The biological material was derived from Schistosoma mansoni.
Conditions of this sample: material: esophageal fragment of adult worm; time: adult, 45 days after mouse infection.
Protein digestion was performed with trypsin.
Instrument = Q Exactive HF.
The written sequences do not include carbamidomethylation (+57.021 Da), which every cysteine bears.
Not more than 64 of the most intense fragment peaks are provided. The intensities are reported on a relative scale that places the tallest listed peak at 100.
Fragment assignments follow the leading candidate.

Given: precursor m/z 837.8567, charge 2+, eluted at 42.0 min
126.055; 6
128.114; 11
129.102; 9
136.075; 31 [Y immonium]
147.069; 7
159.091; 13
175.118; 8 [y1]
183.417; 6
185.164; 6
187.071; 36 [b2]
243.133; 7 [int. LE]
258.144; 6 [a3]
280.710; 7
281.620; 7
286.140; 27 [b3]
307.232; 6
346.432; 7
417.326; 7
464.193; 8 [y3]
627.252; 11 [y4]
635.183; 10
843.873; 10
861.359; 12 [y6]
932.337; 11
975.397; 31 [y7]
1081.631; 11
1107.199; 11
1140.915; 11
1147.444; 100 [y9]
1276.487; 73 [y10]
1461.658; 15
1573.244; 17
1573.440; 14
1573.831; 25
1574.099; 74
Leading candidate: GEVLEGDNAYYCER [very strong, 99%]
Mods: only the fixed ones
Calculated mass: 1673.6992 Da
Mass error: -0.2 ppm
Bonds covered: 9 of 13
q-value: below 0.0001